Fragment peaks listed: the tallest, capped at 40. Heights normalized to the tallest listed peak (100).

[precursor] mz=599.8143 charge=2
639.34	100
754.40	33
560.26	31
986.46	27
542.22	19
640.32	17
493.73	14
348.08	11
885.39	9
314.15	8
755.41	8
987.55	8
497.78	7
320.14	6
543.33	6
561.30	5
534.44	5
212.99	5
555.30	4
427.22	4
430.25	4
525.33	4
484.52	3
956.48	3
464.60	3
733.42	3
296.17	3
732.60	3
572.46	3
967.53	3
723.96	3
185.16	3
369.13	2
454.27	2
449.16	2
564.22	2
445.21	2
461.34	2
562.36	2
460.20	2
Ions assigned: 639.34 y6, 754.40 y7, 560.26 b5, 986.46 y9, 542.22 y5 or b5-H2O, 640.32 y6 M+1, 493.73 y9²⁺, 885.39 y8, 314.15 b3, 755.41 y7 M+1, 987.55 y9 M+1, 320.14 y6²⁺, 561.30 b5 M+1, 525.33 y5-NH3, 296.17 b3-H2O, 967.53 b9, 185.16 a2
Putative peptide: IVTMDPPNVGR [almost certain, 99%]
Modified residues: none
Error: -3.0 ppm
Intensity explained: 78%
Bond coverage: 5 of 10
Species: Mesomycoplasma hyopneumoniae
Termini: one end was not made by the enzyme

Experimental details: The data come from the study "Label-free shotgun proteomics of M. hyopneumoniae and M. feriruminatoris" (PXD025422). Species in the dataset: Mesomycoplasma hyopneumoniae 232 and Mycoplasma feriruminatoris. Conditions of this sample: strain: 232; material: cells; medium: Hayflick medium without glucose with 0.5% sodium pyruvate; time: 48 h growth. The protein sample was treated with trypsin for digestion. Measured on LTQ Orbitrap Velos (CID). Low-resolution MS/MS; allow 0.5 m/z on fragment masses.